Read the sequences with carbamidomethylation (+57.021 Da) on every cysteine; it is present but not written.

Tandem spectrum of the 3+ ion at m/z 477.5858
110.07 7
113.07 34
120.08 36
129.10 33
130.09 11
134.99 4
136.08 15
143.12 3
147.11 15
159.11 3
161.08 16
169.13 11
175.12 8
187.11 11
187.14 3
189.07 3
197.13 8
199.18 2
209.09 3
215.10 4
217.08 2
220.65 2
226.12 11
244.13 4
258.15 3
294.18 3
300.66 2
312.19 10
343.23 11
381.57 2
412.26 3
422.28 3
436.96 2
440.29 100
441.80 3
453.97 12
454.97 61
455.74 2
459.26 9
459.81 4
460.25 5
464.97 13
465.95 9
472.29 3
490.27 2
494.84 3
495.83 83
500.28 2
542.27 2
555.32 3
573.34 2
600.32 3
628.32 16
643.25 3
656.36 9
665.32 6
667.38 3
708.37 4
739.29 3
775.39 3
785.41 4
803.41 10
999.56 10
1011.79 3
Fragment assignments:
147.11: y1 +K
343.23: y3 +PV
440.29: y4 +P
220.65: y4 2+
555.32: y5 +D
656.36: y6 +T
999.56: y9 +PVF
500.28: y9 2+
189.07: b2 +GM
628.32: b6
775.39: b7 +F
129.10: y1-H2O
130.09: y1-NH3
422.28: y4-H2O
161.08: a2
600.32: a6
294.18: int. PPV
120.08: imm. F
Peptide matches: {"GMDKPVFTDPPVK": "99%"}
Modified residues: none; Elemental formula: C65H103N15O19S; Explained intensity: 41%; Bonds covered: 8 of 12; Protein match: Peptidyl-prolyl cis-trans isomerase NIMA-interacting 4 (PIN4, Q9Y237); Position in protein: 105-117; Protein's organism: Homo sapiens; Observed mass: 1429.736 Da

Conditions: The sample was sourced from Homo sapiens. The peptide ions were fragmented by HCD.